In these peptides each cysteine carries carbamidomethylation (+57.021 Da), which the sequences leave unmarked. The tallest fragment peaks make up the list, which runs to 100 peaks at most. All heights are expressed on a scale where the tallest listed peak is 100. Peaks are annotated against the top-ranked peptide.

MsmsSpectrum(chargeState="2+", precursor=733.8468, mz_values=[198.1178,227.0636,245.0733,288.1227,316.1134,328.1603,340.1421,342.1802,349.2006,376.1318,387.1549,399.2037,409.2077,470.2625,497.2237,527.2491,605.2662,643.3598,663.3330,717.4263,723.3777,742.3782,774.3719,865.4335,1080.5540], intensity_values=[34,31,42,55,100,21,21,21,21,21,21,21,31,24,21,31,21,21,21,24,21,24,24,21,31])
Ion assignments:
a3: 288.1227
b3: 316.1134
b4: 387.1549
y9: 1080.5540
ID: EEGAKDFGPCKTK
How sure: possible, 60%
Next best: none close
Neutral mass: 1465.679 Da

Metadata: Species sampled: Bacillus subtilis. Experimental condition: extract: phosphopeptide enrichment. The proteins had been digested by trypsin. The mass spectrometer used for acquisition was TripleTOF 5600.